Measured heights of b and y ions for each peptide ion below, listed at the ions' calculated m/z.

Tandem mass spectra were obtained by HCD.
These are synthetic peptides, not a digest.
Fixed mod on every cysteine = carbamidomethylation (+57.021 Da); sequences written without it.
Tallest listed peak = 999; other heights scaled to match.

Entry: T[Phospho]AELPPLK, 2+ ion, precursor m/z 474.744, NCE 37
    m/z: 454.3024; Int: 999 (y4)
    m/z: 567.3865; Int: 210 (y5)
    m/z: 357.2496; Int: 190 (y3)
    m/z: 147.1128; Int: 170 (y1)
    m/z: 767.4662; Int: 120 (y7)
    m/z: 696.4291; Int: 90 (y6)
    m/z: 227.6548; Int: 30 (y4²⁺)
    m/z: 260.1969; Int: 30 (y2)
    m/z: 253.0584; Int: 10 (b2)
    m/z: 284.1969; Int: 10 (y5²⁺)
    m/z: 382.1010; Int: 10 (b3)

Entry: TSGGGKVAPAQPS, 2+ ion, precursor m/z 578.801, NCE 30
    m/z: 203.1026; Int: 999 (y2)
    m/z: 954.5003; Int: 420 (b11)
    m/z: 658.3519; Int: 150 (b8)
    m/z: 826.4418; Int: 90 (b10)
    m/z: 189.0870; Int: 80 (b2)
    m/z: 570.2882; Int: 50 (y6)
    m/z: 477.7538; Int: 40 (b11²⁺)
    m/z: 499.2511; Int: 40 (y5)
    m/z: 587.3148; Int: 40 (b7)
    m/z: 488.2463; Int: 30 (b6)
    m/z: 968.5160; Int: 30 (y11)
    m/z: 413.7245; Int: 20 (b10²⁺)
    m/z: 378.2060; Int: 10 (b9²⁺)

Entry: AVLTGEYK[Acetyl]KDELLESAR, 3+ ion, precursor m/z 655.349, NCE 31
    m/z: 840.9256; Int: 999 (y14²⁺)
    m/z: 897.4677; Int: 929 (y15²⁺)
    m/z: 790.4017; Int: 699 (y13²⁺)
    m/z: 171.1128; Int: 410 (b2)
    m/z: 932.4683; Int: 320 (y8)
    m/z: 1060.5634; Int: 300 (y9)
    m/z: 697.3698; Int: 260 (y11²⁺)
    m/z: 575.3148; Int: 240 (y5)
    m/z: 462.2307; Int: 180 (y4)
    m/z: 333.1881; Int: 140 (y3)
    m/z: 615.8381; Int: 140 (y10²⁺)
    m/z: 688.3988; Int: 120 (y6)
    m/z: 817.4414; Int: 120 (y7)
    m/z: 1230.6688; Int: 100 (y10)
    m/z: 284.1969; Int: 90 (b3)
    m/z: 761.8910; Int: 70 (y12²⁺)
    m/z: 175.1190; Int: 60 (y1)
    m/z: 530.7853; Int: 40 (y9²⁺)
    m/z: 1393.7322; Int: 40 (y11)
    m/z: 385.2445; Int: 30 (b4)
    m/z: 734.3719; Int: 20 (b7)
    m/z: 1276.6420; Int: 20 (b11)
    m/z: 246.1561; Int: 10 (y2)

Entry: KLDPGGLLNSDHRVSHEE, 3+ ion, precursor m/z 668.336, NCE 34
    m/z: 823.8977; Int: 999 (y15²⁺)
    m/z: 357.2133; Int: 725 (b3)
    m/z: 447.2148; Int: 451 (y7²⁺)
    m/z: 893.4224; Int: 431 (y7)
    m/z: 148.0604; Int: 216 (y1)
    m/z: 414.1619; Int: 216 (y3)
    m/z: 1209.5243; Int: 196 (y10)
    m/z: 242.1863; Int: 176 (b2)
    m/z: 775.3713; Int: 176 (y14²⁺)
    m/z: 881.4112; Int: 157 (y16²⁺)
    m/z: 756.3635; Int: 137 (y6)
    m/z: 501.1940; Int: 118 (y4)
    m/z: 681.3930; Int: 118 (b7)
    m/z: 1095.4813; Int: 118 (y9)
    m/z: 661.8078; Int: 98 (y11²⁺)
    m/z: 746.8606; Int: 98 (y13²⁺)
    m/z: 1322.6084; Int: 98 (y11)
    m/z: 600.2624; Int: 78 (y5)
    m/z: 605.2658; Int: 78 (y10²⁺)
    m/z: 277.1030; Int: 59 (y2)
    m/z: 718.3499; Int: 59 (y12²⁺)
    m/z: 863.9528; Int: 59 (b16²⁺)
    m/z: 937.9532; Int: 59 (y17²⁺)
    m/z: 1008.4493; Int: 59 (y8)
    m/z: 1110.5790; Int: 59 (b11)
    m/z: 548.2443; Int: 39 (y9²⁺)
    m/z: 568.3090; Int: 39 (b6)
    m/z: 794.4771; Int: 39 (b8)
    m/z: 795.4233; Int: 39 (b15²⁺)

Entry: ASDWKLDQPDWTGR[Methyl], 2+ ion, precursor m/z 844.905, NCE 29
    m/z: 1101.5323; Int: 999 (y9)
    m/z: 988.4483; Int: 929 (y8)
    m/z: 745.3628; Int: 809 (y6)
    m/z: 708.3569; Int: 709 (y11²⁺)
    m/z: 873.4213; Int: 430 (y7)
    m/z: 615.3173; Int: 320 (y10²⁺)
    m/z: 1229.6273; Int: 270 (y10)
    m/z: 533.2831; Int: 250 (y4)
    m/z: 944.4472; Int: 240 (b8)
    m/z: 701.3617; Int: 230 (b6)
    m/z: 816.3887; Int: 230 (b7)
    m/z: 460.1827; Int: 190 (b4)
    m/z: 274.1034; Int: 90 (b3)
    m/z: 246.1561; Int: 80 (y2)
    m/z: 588.2776; Int: 80 (b5)
    m/z: 809.3864; Int: 70 (y13²⁺)
    m/z: 347.2037; Int: 50 (y3)

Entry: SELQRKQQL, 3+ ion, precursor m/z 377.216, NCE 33
    m/z: 457.2825; Int: 999 (y7²⁺)
    m/z: 400.7405; Int: 949 (y6²⁺)
    m/z: 217.0819; Int: 939 (b2)
    m/z: 800.4737; Int: 450 (y6)
    m/z: 672.4152; Int: 390 (y5)
    m/z: 132.1019; Int: 380 (y1)
    m/z: 336.7112; Int: 170 (y5²⁺)
    m/z: 521.8038; Int: 170 (y8²⁺)
    m/z: 260.1605; Int: 130 (y2)
    m/z: 516.3140; Int: 80 (y4)
    m/z: 435.7432; Int: 70 (b7²⁺)
    m/z: 499.7725; Int: 60 (b8²⁺)
    m/z: 742.4206; Int: 60 (b6)
    m/z: 330.1660; Int: 30 (b3)
    m/z: 388.2191; Int: 30 (y3)
    m/z: 614.3256; Int: 30 (b5)
    m/z: 870.4792; Int: 20 (b7)

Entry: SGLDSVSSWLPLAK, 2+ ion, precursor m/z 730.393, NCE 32
    m/z: 428.2867; Int: 999 (y4)
    m/z: 901.5142; Int: 420 (y8)
    m/z: 373.1718; Int: 160 (b4)
    m/z: 218.1499; Int: 130 (y2)
    m/z: 541.3708; Int: 130 (y5)
    m/z: 258.1448; Int: 110 (b3)
    m/z: 814.4822; Int: 110 (y7)
    m/z: 1202.6416; Int: 110 (y11)
    m/z: 1000.5826; Int: 100 (y9)
    m/z: 1087.6146; Int: 100 (y10)
    m/z: 460.2038; Int: 70 (b5)
    m/z: 727.4501; Int: 70 (y6)
    m/z: 145.0608; Int: 40 (b2)
    m/z: 147.1128; Int: 40 (y1)
    m/z: 331.2340; Int: 40 (y3)
    m/z: 559.2722; Int: 30 (b6)

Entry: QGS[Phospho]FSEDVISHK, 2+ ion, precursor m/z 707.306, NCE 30
    m/z: 371.2037; Int: 999 (y3)
    m/z: 914.4578; Int: 969 (y8)
    m/z: 827.4258; Int: 579 (y7)
    m/z: 484.2878; Int: 539 (y4)
    m/z: 583.3562; Int: 370 (y5)
    m/z: 284.1717; Int: 340 (y2)
    m/z: 1061.5262; Int: 250 (y9)
    m/z: 147.1128; Int: 240 (y1)
    m/z: 186.0873; Int: 150 (b2)
    m/z: 531.2667; Int: 150 (y9²⁺)
    m/z: 353.0857; Int: 90 (b3)
    m/z: 634.2532; Int: 90 (b11²⁺)
    m/z: 457.7325; Int: 50 (y8²⁺)
    m/z: 614.7659; Int: 50 (y10²⁺)
    m/z: 643.2767; Int: 50 (y11²⁺)
    m/z: 1228.5245; Int: 50 (y10)
    m/z: 831.2557; Int: 30 (b7)

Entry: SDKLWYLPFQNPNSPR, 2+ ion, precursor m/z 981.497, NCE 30
    m/z: 1056.5221; Int: 999 (y9)
    m/z: 1169.6062; Int: 290 (y10)
    m/z: 444.2453; Int: 280 (b4)
    m/z: 1332.6696; Int: 260 (y11)
    m/z: 906.4720; Int: 240 (b7)
    m/z: 1518.7488; Int: 200 (y12)
    m/z: 630.3246; Int: 160 (b5)
    m/z: 793.3879; Int: 130 (b6)
    m/z: 331.1612; Int: 110 (b3)
    m/z: 570.2994; Int: 70 (y5)
    m/z: 684.3423; Int: 60 (y6)
    m/z: 959.4694; Int: 50 (y8)
    m/z: 272.1717; Int: 40 (y2)
    m/z: 585.3067; Int: 20 (y10²⁺)
    m/z: 812.4009; Int: 20 (y7)
    m/z: 880.4676; Int: 20 (y14²⁺)
    m/z: 359.2037; Int: 10 (y3)

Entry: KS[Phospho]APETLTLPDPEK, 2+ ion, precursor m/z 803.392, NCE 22
    m/z: 373.2082; Int: 999 (y3)
    m/z: 1233.5763; Int: 629 (b11)
    m/z: 585.2878; Int: 619 (y5)
    m/z: 1021.4966; Int: 410 (b9)
    m/z: 1239.6467; Int: 380 (y11)
    m/z: 799.4196; Int: 360 (y7)
    m/z: 698.3719; Int: 280 (y6)
    m/z: 1310.6838; Int: 170 (y12)
    m/z: 296.1006; Int: 160 (b2)
    m/z: 807.3648; Int: 150 (b7)
    m/z: 908.4125; Int: 120 (b8)
    m/z: 1477.6821; Int: 110 (y13)
    m/z: 912.5037; Int: 100 (y8)
    m/z: 147.1128; Int: 90 (y1)
    m/z: 367.1377; Int: 90 (b3)
    m/z: 593.2331; Int: 70 (b5)
    m/z: 620.3270; Int: 60 (y11²⁺)
    m/z: 1013.5513; Int: 60 (y9)
    m/z: 739.3447; Int: 50 (y13²⁺)
    m/z: 1459.6716; Int: 50 (b13)
    m/z: 694.2808; Int: 40 (b6)